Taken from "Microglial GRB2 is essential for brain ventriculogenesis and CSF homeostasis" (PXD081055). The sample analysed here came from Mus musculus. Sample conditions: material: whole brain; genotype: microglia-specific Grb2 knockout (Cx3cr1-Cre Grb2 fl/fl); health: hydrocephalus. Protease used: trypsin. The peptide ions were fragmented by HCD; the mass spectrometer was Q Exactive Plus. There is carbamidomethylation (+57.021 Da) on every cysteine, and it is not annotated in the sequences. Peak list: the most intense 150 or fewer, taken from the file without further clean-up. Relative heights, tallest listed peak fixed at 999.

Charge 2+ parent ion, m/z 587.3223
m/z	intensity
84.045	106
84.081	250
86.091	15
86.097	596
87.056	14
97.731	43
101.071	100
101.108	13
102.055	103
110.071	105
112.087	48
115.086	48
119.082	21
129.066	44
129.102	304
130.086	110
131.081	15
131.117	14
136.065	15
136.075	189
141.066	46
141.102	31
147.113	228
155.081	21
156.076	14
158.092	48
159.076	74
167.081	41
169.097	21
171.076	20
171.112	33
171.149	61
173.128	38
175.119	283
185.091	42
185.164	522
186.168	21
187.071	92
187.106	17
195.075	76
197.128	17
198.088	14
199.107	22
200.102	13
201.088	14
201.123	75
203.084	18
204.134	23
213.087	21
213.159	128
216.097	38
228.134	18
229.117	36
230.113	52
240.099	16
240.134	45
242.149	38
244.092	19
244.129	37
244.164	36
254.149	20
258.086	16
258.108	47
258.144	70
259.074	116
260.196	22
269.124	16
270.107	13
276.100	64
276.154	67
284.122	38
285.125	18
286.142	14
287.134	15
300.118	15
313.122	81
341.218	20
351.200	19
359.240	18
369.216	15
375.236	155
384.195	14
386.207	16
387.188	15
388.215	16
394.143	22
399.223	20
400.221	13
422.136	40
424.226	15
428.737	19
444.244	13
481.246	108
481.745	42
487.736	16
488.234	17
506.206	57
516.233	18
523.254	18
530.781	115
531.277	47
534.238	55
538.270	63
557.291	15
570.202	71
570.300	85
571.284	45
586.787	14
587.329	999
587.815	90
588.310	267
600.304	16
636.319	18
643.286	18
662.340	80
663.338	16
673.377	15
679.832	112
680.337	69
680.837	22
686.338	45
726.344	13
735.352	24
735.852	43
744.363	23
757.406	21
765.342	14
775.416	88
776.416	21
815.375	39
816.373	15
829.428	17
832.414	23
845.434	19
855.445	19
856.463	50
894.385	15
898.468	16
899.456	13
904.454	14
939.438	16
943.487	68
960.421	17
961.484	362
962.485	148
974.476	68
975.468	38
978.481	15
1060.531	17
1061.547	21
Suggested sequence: LVGEIKEEEK
Reliability: almost certain
Modifications: none
Formula: C51H88N12O19
Calculated mass: 1172.6289 Da
Mass error: +1.0 ppm
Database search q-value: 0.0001
From protein: Protein SGT1 homolog (Sugt1, Q9CX34)
Taxon: Mus musculus
Precursor neutral mass: 1172.630 Da
Order taken from the database: none
Labelled peaks: 84.05 imm. E-H2O; 84.08 imm. K-NH3; 86.10 imm. L/I; 101.11 imm. K; 102.06 imm. E; 129.10 y1-H2O; 130.09 y1-NH3; 147.11 y1; 185.16 a2; 186.17 a2 M+1; 213.16 b2; 258.14 y2-H2O; 276.15 y2; 387.19 y3-H2O; 388.22 y6^2+; 399.22 b4; 481.25 y8^2+; 481.75 y8^2+ M+1; 516.23 y4-H2O; 530.78 y9^2+; 531.28 y9^2+ M+1; 534.24 y4; 662.34 y5; 663.34 y5 M+1; 757.41 y6-H2O; 775.42 y6; 776.42 y6 M+1; 904.45 y7; 943.49 y8-H2O; 961.48 y8; 962.49 y8 M+1; 1060.53 y9